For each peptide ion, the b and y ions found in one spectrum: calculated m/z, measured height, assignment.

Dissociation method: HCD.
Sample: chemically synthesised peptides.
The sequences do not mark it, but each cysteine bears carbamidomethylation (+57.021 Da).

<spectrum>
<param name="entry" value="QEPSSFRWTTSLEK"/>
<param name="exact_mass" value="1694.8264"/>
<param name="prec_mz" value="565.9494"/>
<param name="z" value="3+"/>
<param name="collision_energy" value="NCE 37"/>
<mz_array>147.113 258.108 276.155 355.161 389.239 476.271 510.777 577.319 584.311 627.828 671.344 678.367 719.870 775.368 784.391 864.446 1341.680</mz_array>
<intensity_array>860 230 380 20 130 180 20 140 110 320 870 120 1000 70 30 100 70</intensity_array>
<annotation>"y_1" "b_2" "y_2" "b_3" "y_3" "y_4" "y_8^2" "y_5" "y_9^2" "y_10^2" "y_11^2" "y_6" "y_12^2" "b_13^2" "y_13^2" "y_7" "y_11"</annotation>
</spectrum>

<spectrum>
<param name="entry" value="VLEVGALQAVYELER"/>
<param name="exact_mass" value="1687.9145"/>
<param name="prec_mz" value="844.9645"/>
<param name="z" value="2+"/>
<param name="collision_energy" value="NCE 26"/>
<mz_array>175.119 213.160 304.162 342.202 417.246 441.271 498.292 504.261 546.288 560.803 569.329 624.833 674.367 682.413 709.352 738.888 795.430 808.420 810.472 879.457 881.509 980.578 1007.516 1120.600 1143.641 1191.637 1248.658 1272.683 1347.727 1476.769</mz_array>
<intensity_array>70 500 70 760 110 150 60 10 150 20 250 10 140 130 440 80 20 340 70 610 110 50 790 530 20 260 1000 10 290 190</intensity_array>
<annotation>"y_1" "b_2" "y_2" "b_3" "y_3" "b_4" "b_5" "y_8^2" "y_4" "y_9^2" "b_6" "y_11^2" "y_12^2" "b_7" "y_5" "y_13^2" "y_14^2" "y_6" "b_8" "y_7" "b_9" "b_10" "y_8" "y_9" "b_11" "y_10" "y_11" "b_12" "y_12" "y_13"</annotation>
</spectrum>

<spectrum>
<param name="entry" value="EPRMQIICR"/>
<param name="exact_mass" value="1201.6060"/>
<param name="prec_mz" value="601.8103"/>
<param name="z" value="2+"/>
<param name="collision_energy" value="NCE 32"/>
<mz_array>175.119 335.150 448.234 488.763 537.289 561.318 689.376 755.387 820.417 868.471</mz_array>
<intensity_array>60 20 20 20 1000 20 20 10 40 20</intensity_array>
<annotation>"y_1" "y_2" "y_3" "y_7^2" "y_8^2" "y_4" "y_5" "b_6" "y_6" "b_7"</annotation>
</spectrum>

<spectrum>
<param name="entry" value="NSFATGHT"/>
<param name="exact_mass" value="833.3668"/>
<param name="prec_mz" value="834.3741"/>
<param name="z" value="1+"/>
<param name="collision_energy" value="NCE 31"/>
<mz_array>202.082 257.124 314.146 349.151 415.194 420.188 486.231 633.299 715.316</mz_array>
<intensity_array>170 1000 720 490 750 170 430 170 510</intensity_array>
<annotation>"b_2" "y_2" "y_3" "b_3" "y_4" "b_4" "y_5" "y_6" "b_7"</annotation>
</spectrum>

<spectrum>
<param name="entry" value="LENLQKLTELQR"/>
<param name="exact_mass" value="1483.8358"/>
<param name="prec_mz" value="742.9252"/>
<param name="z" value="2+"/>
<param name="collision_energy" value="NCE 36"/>
<mz_array>175.119 243.134 303.178 357.177 416.262 444.269 470.261 545.304 621.862 646.352 686.383 759.436 839.499 887.531 1015.589 1128.674 1242.716</mz_array>
<intensity_array>240 530 90 720 240 70 140 160 110 680 110 940 20 1000 710 190 170</intensity_array>
<annotation>"y_1" "b_2" "y_2" "b_3" "y_3" "y_7^2" "b_4" "y_4" "y_10^2" "y_5" "y_11^2" "y_6" "b_7" "y_7" "y_8" "y_9" "y_10"</annotation>
</spectrum>

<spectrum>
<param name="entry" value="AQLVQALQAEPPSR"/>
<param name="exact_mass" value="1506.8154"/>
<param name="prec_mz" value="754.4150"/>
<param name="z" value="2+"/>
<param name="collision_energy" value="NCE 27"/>
<mz_array>175.119 200.103 313.187 359.204 412.255 456.257 540.314 548.791 585.299 611.351 656.336 724.435 784.395 852.494 897.479 923.531 968.516 1052.573 1096.575 1195.643 1308.727</mz_array>
<intensity_array>10 400 460 40 160 1000 50 30 120 110 240 90 300 50 280 50 350 80 560 240 150</intensity_array>
<annotation>"y_1" "b_2" "b_3" "y_3" "b_4" "y_4" "b_5" "y_10^2" "y_5" "b_6" "y_6" "b_7" "y_7" "b_8" "y_8" "b_9" "y_9" "b_10" "y_10" "y_11" "y_12"</annotation>
</spectrum>

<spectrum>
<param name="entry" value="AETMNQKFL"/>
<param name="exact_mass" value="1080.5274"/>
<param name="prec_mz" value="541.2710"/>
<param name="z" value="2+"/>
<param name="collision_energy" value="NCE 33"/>
<mz_array>132.102 201.087 268.166 279.170 302.135 407.265 649.367 675.277 780.407 881.455 950.440</mz_array>
<intensity_array>310 1000 70 260 310 370 220 100 120 280 90</intensity_array>
<annotation>"y_1" "b_2" "y_4^2" "y_2" "b_3" "y_3" "y_5" "b_6" "y_6" "y_7" "b_8"</annotation>
</spectrum>

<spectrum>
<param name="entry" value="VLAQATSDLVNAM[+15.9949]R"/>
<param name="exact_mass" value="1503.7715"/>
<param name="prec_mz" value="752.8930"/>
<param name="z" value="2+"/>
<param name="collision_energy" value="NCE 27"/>
<mz_array>175.119 213.160 284.197 322.154 393.191 412.255 483.293 507.234 511.750 547.269 584.340 606.303 611.298 646.817 671.372 703.359 719.387 786.399 834.414 899.483 921.446 998.552 1022.494 1093.531 1183.632 1221.589 1292.626</mz_array>
<intensity_array>60 660 270 80 130 200 220 550 20 10 60 310 170 210 20 50 210 90 290 80 640 50 1000 890 20 220 300</intensity_array>
<annotation>"y_1" "b_2" "b_3" "y_2" "y_3" "b_4" "b_5" "y_4" "y_9^2" "y_10^2" "b_6" "y_5" "y_11^2" "y_12^2" "b_7" "y_13^2" "y_6" "b_8" "y_7" "b_9" "y_8" "b_10" "y_9" "y_10" "b_12" "y_11" "y_12"</annotation>
</spectrum>

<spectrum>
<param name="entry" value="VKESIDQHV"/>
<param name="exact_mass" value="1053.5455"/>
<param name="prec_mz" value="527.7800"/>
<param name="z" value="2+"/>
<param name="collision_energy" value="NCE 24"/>
<mz_array>228.171 255.145 357.213 383.204 469.241 478.246 498.231 557.329 611.315 672.356 698.347 800.415 827.389</mz_array>
<intensity_array>390 80 130 190 280 460 180 70 100 190 330 60 1000</intensity_array>
<annotation>"b_2" "y_2" "b_3" "y_3" "b_8^2" "y_8^2" "y_4" "b_5" "y_5" "b_6" "y_6" "b_7" "y_7"</annotation>
</spectrum>